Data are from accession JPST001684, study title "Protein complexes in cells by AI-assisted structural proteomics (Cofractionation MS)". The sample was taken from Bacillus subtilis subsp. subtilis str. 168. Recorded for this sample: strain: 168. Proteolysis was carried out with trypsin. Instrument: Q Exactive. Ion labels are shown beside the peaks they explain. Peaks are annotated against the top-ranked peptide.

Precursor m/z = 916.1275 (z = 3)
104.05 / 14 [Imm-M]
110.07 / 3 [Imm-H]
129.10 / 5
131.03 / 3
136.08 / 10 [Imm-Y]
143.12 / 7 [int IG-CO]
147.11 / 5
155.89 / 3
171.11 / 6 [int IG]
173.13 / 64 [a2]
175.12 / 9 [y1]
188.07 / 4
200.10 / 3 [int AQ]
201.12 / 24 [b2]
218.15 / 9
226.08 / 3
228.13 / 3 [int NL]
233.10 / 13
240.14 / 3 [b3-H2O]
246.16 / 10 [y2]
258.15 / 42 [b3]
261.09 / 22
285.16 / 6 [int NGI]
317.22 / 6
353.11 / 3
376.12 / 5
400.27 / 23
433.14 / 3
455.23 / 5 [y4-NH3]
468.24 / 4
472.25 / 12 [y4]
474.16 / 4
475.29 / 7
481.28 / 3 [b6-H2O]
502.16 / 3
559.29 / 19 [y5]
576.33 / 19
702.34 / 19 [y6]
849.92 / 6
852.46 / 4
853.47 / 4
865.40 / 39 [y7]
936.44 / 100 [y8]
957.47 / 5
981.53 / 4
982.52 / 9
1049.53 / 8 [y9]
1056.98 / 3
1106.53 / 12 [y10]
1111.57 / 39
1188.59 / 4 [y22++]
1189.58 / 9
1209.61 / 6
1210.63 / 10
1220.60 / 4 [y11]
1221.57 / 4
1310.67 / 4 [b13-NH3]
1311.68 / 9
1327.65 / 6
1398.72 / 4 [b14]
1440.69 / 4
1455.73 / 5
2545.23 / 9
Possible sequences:
1) SIGLGAMNLHGYLAQNGIAYE[+14.0157]SPEAR [probable]
Modified residues: methylation on E21; Calculated mass: 2745.3544 Da; Precursor mass error: +2.3 ppm; Taxon: Bacillus subtilis; Observed mass: 2745.361 Da